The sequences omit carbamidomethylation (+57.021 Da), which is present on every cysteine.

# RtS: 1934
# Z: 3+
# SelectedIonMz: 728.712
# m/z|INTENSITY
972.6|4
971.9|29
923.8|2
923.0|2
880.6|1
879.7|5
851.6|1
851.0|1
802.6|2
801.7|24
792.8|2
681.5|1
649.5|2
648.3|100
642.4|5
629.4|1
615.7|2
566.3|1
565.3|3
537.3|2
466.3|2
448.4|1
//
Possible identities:
- ELPSGVEELLNLGHDPLADR(+10.01) (highly likely, 90%)
Elemental formula: C88[13C]6H152N22[15N]4O33
Explained intensity: 85%
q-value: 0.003
Protein: Major vault protein (Mvp, Q9EQK5)
Protein positions: 418-437
Protein's organism: Mus musculus
Peak labels:
  801.7 y14(2+)
  879.7 y16(2+)
  923.0 y17(2+)
  971.9 y18(2+)
  565.3 b6-18
  648.3 b12(2+) or y18(3+)
  566.3 b6-18+i

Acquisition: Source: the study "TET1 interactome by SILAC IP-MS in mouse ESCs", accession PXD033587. The specimen is from Mus musculus. Sample conditions: material: embryonic stem cells; silac mix: empty vector IP (light) vs Tet1 FLAG IP (heavy). The enzyme used for digestion was trypsin. Fragmentation: CID; instrument: LTQ Orbitrap Velos. Low-resolution MS/MS; allow 0.5 m/z on fragment masses.